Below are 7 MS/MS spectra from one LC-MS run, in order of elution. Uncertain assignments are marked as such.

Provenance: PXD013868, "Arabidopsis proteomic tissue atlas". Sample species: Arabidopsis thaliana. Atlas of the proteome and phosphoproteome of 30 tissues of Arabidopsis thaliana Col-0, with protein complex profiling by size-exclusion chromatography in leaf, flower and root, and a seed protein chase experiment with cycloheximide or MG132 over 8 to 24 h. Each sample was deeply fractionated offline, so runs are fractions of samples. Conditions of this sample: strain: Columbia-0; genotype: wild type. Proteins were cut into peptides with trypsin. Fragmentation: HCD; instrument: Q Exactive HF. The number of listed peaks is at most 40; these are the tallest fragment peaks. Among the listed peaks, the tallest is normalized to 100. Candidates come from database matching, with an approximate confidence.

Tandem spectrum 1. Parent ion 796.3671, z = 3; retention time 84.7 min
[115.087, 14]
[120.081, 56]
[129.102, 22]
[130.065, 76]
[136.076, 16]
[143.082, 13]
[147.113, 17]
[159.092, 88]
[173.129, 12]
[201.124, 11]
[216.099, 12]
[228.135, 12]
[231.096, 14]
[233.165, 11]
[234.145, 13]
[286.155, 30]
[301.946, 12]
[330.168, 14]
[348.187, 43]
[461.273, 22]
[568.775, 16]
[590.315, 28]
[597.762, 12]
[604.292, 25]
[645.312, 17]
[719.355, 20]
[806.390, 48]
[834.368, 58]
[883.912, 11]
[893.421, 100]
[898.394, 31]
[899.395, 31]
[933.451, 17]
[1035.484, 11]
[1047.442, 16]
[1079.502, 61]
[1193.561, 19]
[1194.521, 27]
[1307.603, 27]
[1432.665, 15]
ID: AAGM(+15.99)DNDKVEFLWSSEEINSK selected as M+1, probability 99%
Formula: C102H156N26O38S
Bonds covered: 12 of 20
Stretches of unproven order: G3-E10
Peak assignments:
- a2, 115.087
- immonium F, 120.081
- y1-H2O, 129.102
- b2, 143.082
- y1, 147.113
- immonium W, 159.092
- internal IN, 228.135
- y2, 234.145
- y3, 348.187
- y4, 461.273
- y5, 590.315
- b11++, 597.762
- y6, 719.355
- y7, 806.390
- b15++, 834.368
- y8, 893.421
- b10, 1047.442
- y9, 1079.502
- b11, 1194.521
- b12, 1307.603

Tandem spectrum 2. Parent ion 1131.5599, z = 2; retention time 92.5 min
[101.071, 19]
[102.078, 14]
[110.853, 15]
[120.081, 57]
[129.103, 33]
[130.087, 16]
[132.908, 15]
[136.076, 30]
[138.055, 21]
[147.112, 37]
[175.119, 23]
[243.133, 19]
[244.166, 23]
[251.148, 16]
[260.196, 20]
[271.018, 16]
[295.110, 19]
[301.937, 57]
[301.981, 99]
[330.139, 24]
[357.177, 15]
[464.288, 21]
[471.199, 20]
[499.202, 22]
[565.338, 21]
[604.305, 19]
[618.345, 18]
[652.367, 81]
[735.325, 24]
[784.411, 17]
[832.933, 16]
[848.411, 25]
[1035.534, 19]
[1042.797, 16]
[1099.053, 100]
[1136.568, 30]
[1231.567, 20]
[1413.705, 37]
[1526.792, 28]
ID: M(+15.99)FGFVHLYNGQEAVSTGFIK selected as M+1, probability 90%
Formula: C105H153N25O29S
Bonds covered: 9 of 19
Stretches of unproven order: M1-F2, G3-F4, V5-H6, Y8-V14, G17-F18
Peak assignments:
- immonium Q, 101.071
- immonium F, 120.081
- y1-H2O, 129.103
- y1-NH3, 130.087
- immonium Y, 136.076
- y1, 147.112
- y2, 260.196
- b2, 295.110
- y4, 464.288
- b4, 499.202
- y5, 565.338
- y6, 652.367
- b6, 735.325
- b7-CH4SO, 784.411
- b7, 848.411
- prec-CH4SO++, 1099.053
- y13, 1413.705
- y14, 1526.792

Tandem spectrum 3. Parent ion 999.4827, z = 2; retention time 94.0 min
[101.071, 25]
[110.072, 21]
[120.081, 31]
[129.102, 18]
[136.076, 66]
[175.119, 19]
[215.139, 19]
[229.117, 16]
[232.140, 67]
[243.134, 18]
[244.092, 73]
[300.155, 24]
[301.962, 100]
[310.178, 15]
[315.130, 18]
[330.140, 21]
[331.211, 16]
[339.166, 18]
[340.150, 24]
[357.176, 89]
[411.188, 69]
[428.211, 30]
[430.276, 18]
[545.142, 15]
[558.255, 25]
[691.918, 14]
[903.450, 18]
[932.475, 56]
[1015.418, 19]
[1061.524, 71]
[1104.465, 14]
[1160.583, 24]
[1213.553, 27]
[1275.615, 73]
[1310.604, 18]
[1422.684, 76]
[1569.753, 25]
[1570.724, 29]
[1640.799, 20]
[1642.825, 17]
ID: QDIAFFDVETNTGEVVGR selected as M+1, probability 80%; else QDIAFFDIDTNTGEVVGR selected as M+1, probability 5%
Different peptides fit this precursor.
Peak assignments, taking the likeliest candidate:
- a1, 101.071
- immonium F, 120.081
- y1, 175.119
- internal DI, 229.117
- y2, 232.140
- b2, 244.092
- internal DIA, 300.155
- y3, 331.211
- b3-H2O, 339.166
- b3-NH3, 340.150
- b3, 357.176
- b4-NH3, 411.188
- b4, 428.211
- y4, 430.276
- b5-NH3, 558.255
- y9, 932.475
- y10, 1061.524
- y11, 1160.583
- y12, 1275.615
- y13, 1422.684
- y14, 1569.753
- y15, 1640.799

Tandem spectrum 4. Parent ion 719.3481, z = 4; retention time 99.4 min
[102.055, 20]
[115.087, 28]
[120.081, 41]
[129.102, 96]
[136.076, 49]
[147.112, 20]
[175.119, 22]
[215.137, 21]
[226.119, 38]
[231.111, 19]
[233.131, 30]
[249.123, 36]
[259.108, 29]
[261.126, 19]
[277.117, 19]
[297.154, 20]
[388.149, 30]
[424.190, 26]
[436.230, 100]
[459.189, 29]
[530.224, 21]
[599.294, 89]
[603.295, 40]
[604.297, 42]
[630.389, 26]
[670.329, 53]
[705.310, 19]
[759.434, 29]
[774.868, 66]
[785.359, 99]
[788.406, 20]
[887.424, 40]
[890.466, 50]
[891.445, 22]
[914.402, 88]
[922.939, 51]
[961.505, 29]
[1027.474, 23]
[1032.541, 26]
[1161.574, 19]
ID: GIKPFATM(+15.99)FHWDTPQALEDAYGGFR selected as M+3, probability 75%; else GIKPFATMFHW(+15.99)DTPQALEDAYGGFR selected as M+3, probability 15%
The fragments leave the site open.
Peak assignments, taking the likeliest candidate:
- immonium E, 102.055
- immonium F, 120.081
- immonium Y, 136.076
- y1, 175.119
- internal PQ, 226.119
- internal PQA, 297.154
- y4, 436.230
- y5, 599.294
- y6, 670.329
- b13++, 774.868
- y7, 785.359
- b15++, 887.424
- y8, 914.402
- b16++, 922.939
- y9, 1027.474

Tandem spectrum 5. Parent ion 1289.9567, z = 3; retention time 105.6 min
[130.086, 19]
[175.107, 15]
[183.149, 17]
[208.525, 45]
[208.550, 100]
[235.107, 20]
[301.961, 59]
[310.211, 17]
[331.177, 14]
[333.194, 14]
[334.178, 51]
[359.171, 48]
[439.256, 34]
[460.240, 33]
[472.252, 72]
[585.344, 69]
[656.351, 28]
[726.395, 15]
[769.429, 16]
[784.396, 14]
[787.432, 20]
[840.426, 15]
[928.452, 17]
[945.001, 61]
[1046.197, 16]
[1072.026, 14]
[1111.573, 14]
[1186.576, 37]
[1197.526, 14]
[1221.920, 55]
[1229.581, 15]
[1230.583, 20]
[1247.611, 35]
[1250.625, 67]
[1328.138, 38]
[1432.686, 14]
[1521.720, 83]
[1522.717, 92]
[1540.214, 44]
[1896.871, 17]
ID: TTPGGFLISEGTM(+15.99)VSPGSAGFPHVPGIYSDEQ(+0.98)VEAWK selected as M+2, probability 50%; else TTPGGFLISEGTM(+15.99)VSPGSAGFPHVPGIYSDEQVEAWK selected as M+3, probability 10%; else other, probability 40%
Either deamidation, or the instrument picked a heavier isotope.
Peak assignments, taking the likeliest candidate:
- y1-NH3, 130.086
- a2, 175.107
- y2, 333.194
- internal GIY, 334.178
- internal PGGF, 359.171
- internal PGGFLI, 585.344
- b7-H2O, 656.351
- b8-H2O, 769.429
- b8, 787.432
- y16++, 928.452
- y22++, 1186.576
- y35+++, 1221.920
- y13, 1522.717
- y29++, 1540.214

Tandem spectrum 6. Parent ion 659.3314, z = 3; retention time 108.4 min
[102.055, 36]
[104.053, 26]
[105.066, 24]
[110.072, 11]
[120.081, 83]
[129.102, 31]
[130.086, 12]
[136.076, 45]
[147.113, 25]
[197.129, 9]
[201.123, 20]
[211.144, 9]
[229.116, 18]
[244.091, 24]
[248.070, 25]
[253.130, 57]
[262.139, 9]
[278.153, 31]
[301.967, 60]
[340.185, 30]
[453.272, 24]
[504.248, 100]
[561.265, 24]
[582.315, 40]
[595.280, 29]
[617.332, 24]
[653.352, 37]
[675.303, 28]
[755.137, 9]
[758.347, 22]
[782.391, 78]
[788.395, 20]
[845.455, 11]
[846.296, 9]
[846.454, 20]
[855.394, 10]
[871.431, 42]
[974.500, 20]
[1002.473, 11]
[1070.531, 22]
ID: GVSHYVDLMQDLIPEMK selected as M+1, probability 95%
Formula: C87H139N21O27S2
Bonds covered: 7 of 16
Stretches of unproven order: G1-D7, Q10-L12, P14-E15
Peak assignments:
- immonium E, 102.055
- immonium M, 104.053
- immonium H, 110.072
- a2, 129.102
- y1-NH3, 130.086
- immonium Y, 136.076
- y1, 147.113
- y2, 278.153
- internal IPE, 340.185
- internal LIPE, 453.272
- y4, 504.248
- y5, 617.332
- b7, 758.347
- b8, 871.431
- b9, 1002.473

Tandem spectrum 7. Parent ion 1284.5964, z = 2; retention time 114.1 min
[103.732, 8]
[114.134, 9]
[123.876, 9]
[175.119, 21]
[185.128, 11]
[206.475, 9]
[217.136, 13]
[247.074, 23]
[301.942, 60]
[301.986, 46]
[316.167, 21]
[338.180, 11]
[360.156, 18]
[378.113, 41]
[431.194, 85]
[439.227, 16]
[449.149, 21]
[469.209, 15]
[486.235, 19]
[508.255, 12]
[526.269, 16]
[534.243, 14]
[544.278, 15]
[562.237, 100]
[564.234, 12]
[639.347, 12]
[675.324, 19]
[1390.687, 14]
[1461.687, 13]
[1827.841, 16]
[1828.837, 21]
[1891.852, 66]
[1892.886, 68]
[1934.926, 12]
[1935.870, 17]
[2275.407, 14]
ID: MDMIAIPDFAAGAM(+15.99)EN(+0.98)YGLVTYR selected as M+2, probability 90%
Formula: C113H172N26O36S3
Bonds covered: 8 of 22
Stretches of unproven order: M1-D2, I4-A5, P7-A10, A11-V20
Peak assignments:
- y1, 175.119
- b2, 247.074
- internal MIA, 316.167
- y2, 338.180
- internal DMI, 360.156
- b3, 378.113
- internal DMIA, 431.194
- y3, 439.227
- a5, 534.243
- b5, 562.237
- b6, 675.324
- y13, 1461.687
- y17-CH4SO, 1827.841
- y17-CH4SO iso1, 1828.837
- y17, 1891.852